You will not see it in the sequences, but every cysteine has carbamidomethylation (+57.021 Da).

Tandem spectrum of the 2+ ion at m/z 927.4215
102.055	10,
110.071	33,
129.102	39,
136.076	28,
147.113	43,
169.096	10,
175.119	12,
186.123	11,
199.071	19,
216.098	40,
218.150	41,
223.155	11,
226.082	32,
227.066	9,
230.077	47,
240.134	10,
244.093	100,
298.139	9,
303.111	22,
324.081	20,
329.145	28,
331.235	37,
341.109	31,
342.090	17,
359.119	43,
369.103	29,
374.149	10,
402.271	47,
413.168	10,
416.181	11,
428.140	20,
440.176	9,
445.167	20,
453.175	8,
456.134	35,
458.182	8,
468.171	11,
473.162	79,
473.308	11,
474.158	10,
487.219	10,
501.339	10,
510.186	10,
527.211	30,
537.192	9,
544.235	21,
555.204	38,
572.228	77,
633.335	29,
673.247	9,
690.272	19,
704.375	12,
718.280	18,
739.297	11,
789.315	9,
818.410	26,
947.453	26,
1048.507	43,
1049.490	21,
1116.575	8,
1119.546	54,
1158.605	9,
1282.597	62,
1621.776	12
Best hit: NEDNVYATENACAAIAK
Confidence: 99%
PTMs: only the fixed ones
Monoisotopic mass: 1852.8261 Da
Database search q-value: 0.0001
Order taken from the database: N1-E2
Fragment matches:
mz,ion
102.055,imm(E)
129.102,y1-H2O
136.076,imm(Y)
147.113,y1
216.098,a2
218.150,y2
226.082,b2-H2O
227.066,b2-NH3
230.077,internal-DN
244.093,b2
303.111,internal-ACA
329.145,internal-DNV
331.235,y3
341.109,b3-H2O
342.090,b3-NH3
359.119,b3
374.149,internal-ACAA
402.271,y4
445.167,a4
456.134,b4-NH3
473.162,b4
473.308,y5
544.235,a5
555.204,b5-NH3
572.228,b5
633.335,y6
704.375,y7
818.410,y8
947.453,y9
1048.507,y10
1119.546,y11
1282.597,y12

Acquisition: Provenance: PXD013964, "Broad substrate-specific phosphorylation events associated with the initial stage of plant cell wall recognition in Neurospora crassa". Species: Neurospora crassa. Sample details: strain: FGSC 2489; genotype: wild type; medium: Vogel's salts, pre-grown on 2% sucrose; treatment: glucomannodextrins; dose: 2 mM; time: 2 minute. Cleaved with trypsin. The instrument was Q Exactive.